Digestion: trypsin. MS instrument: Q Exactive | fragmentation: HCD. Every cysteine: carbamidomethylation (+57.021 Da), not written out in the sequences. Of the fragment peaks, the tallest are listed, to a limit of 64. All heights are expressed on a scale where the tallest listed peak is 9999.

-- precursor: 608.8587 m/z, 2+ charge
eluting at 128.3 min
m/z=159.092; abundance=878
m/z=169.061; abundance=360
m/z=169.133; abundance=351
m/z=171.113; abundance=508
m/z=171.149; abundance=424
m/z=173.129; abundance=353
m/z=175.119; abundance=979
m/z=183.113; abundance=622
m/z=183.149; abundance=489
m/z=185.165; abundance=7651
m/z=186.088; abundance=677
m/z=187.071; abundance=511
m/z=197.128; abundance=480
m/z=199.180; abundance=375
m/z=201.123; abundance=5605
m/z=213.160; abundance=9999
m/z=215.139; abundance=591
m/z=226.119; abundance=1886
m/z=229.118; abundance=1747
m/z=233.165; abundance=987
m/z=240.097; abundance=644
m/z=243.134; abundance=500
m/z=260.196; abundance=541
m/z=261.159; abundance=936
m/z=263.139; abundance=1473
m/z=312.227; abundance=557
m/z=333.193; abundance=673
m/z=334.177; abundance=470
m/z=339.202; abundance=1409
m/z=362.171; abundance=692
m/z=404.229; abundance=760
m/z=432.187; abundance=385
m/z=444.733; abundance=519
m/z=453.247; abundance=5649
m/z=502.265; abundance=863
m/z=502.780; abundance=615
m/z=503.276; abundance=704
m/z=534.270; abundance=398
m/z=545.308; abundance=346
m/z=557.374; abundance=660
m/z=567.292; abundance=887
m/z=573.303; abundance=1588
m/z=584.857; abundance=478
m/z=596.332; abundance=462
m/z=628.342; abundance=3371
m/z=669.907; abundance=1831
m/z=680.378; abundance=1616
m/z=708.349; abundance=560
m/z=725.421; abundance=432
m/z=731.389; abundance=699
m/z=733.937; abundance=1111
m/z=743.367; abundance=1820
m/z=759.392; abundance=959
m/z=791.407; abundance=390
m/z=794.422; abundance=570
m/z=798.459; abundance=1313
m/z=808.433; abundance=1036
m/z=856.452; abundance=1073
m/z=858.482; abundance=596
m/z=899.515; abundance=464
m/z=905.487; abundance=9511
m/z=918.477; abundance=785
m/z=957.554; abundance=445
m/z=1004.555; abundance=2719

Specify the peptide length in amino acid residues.
10 residues long.

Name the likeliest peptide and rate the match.
LVVPQLYAWK (confidence 99%)

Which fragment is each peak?
159.092 imm. W, 169.133 internal VP-28, 185.165 a2, 197.128 internal VP, 213.160 b2, 226.119 internal PQ, 312.227 b3, 333.193 y2, 339.202 internal PQL, 404.229 y3, 444.733 y7-17^2+, 453.247 y7^2+, 502.265 internal PQLY, 502.780 y8^2+, 534.270 internal LYAW, 567.292 y4, 573.303 internal PQLYA, 680.378 y5, 791.407 y6-17, 808.433 y6, 905.487 y7, 1004.555 y8

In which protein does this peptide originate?
Oxidoreductase molybdopterin-binding domain-containing protein (aq_979, O67107), residues 152 to 161.

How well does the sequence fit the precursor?
The calculated m/z is 608.8581, so the error is +1.0 ppm.

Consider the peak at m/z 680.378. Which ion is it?
m/z 680.378 is assigned as y5, that is, the last 5 residues (LYAWK), charge 1+.

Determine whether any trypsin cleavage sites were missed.
No site was missed.